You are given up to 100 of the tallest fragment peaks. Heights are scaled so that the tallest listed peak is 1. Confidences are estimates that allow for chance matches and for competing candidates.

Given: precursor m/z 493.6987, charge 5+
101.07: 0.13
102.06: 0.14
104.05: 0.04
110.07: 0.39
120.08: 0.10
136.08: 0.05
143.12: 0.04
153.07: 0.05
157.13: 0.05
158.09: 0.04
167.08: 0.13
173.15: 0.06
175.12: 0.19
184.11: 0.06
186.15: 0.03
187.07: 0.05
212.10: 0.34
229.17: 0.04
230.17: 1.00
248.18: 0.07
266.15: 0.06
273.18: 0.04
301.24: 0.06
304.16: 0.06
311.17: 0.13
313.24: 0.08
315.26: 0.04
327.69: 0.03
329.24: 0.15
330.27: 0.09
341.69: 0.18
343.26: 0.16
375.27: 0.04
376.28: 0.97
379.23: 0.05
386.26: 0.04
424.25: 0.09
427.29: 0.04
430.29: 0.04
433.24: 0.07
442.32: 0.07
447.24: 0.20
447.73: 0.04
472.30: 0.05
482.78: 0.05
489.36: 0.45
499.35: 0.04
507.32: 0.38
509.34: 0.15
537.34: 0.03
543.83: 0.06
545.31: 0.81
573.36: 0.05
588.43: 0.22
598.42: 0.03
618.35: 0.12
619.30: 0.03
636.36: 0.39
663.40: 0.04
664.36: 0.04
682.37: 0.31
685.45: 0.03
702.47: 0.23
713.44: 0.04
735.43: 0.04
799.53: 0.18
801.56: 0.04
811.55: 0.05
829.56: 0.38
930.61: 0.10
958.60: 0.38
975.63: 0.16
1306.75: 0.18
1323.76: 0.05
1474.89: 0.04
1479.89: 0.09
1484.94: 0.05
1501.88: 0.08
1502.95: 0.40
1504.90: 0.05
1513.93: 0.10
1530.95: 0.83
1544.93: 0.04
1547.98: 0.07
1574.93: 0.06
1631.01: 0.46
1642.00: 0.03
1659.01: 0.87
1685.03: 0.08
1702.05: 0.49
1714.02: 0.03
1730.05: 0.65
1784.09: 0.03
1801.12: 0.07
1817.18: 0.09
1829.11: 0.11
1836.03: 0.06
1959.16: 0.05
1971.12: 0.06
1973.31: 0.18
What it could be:
1. (tmt)-IEK(tmt)EQSK(tmt)QAVEMK(tmt) - confident
Modifications: a TMT 6/10/11-plex tag on the N-terminus, a TMT 6/10/11-plex tag on K3, a TMT 6/10/11-plex tag on K7 and a TMT 6/10/11-plex tag on K13
Cleavages seen: 11 of 12
Source protein: Heterogeneous nuclear ribonucleoproteins C1/C2 (HNRNPC, P07910)
Neutral mass: 2463.457 Da
Order not fixed by the main ion series: S6-K7
Interpreted peaks: 101.07 imm Q; 102.06 imm E; 104.05 imm M; 230.17 cleaved tag; 315.26 a(1); 343.26 b(1); 376.28 y(1); 472.30 b(2); 507.32 y(2); 543.83 b(5)(2+); 573.36 int(QSK(tmt)); 618.35 y(3)-18; 636.36 y(3); 735.43 y(4); 801.56 a(3); 811.55 b(3)-18; 829.56 b(3); 930.61 a(4); 958.60 b(4); 1502.95 a(7); 1513.93 b(7)-17; 1530.95 b(7); 1631.01 a(8); 1659.01 b(8); 1702.05 a(9); 1730.05 b(9); 1801.12 a(10); 1829.11 b(10)

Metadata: Material from Homo sapiens was analysed. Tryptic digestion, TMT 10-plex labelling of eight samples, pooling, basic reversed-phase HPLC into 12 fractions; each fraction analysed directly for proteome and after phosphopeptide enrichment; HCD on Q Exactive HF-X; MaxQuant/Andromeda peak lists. Protein digestion was performed with trypsin. These spectra were measured on Q Exactive HF-X. These are deconvoluted peaks, so an ion of higher charge, the precursor included, can appear at its 1+ m/z.